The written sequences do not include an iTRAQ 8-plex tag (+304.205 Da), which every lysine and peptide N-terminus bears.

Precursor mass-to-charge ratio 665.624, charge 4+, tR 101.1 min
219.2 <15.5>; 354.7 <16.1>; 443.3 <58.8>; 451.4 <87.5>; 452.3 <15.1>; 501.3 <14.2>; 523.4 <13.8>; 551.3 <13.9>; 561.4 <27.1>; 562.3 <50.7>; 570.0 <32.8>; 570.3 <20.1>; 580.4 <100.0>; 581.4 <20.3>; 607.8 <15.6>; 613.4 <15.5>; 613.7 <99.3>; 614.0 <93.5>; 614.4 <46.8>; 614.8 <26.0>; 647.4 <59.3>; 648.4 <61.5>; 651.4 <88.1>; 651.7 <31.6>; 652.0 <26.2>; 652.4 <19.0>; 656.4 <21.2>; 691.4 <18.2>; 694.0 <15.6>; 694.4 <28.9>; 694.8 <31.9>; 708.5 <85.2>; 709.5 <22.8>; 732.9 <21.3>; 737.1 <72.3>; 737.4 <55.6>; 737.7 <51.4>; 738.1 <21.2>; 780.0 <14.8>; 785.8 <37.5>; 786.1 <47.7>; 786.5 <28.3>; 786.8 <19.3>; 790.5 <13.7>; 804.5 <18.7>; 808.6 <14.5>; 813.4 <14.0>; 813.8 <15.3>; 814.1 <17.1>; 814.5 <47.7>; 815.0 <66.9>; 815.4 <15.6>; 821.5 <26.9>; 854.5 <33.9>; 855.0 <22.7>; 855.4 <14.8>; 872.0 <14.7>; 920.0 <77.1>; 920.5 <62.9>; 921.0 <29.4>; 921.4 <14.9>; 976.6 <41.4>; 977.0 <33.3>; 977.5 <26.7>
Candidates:
1. AELEGLDKDQMLQEK (confidence 99%)
Modifications: only the fixed ones | Chemical formula: C94[13C]21H195N28[15N]3O37S | Monoisotopic mass: 2658.4666 Da | Matched intensity: 30% | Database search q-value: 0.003 | Protein: Myocardin-related transcription factor A (Mrtfa, Q8K4J6) | Residues: 553-567 | Observed mass: 2658.467 Da | Residues the ladder does not order: A1-G5
Peak identities:
y1	451.4
y1 iso1	452.3
y2	580.4
y2 iso1	581.4
y3-NH3	691.4
y3	708.5
y3 iso1	709.5
b8(2+)	732.9
b5-H2O	786.5
b9(2+)	790.5
b5	804.5
y8(2+)	815.0
y4	821.5
b10(2+)	854.5
y9(2+)	872.0
b11(2+)	920.0
b12(2+)	976.6

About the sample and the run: This sample is of Mus musculus origin. Recorded for this sample: strain: Ht22; material: cells; extract: PI3K p85 immunoprecipitate; mixed channels: astrocyte conditioned media x3, cell-free media x3, blocking-peptide negative control. The peptides come from proteins digested with trypsin. The measurements used Orbitrap Fusion as the mass spectrometer and CID for fragmentation. MS2 resolution: low (0.5 m/z tolerance).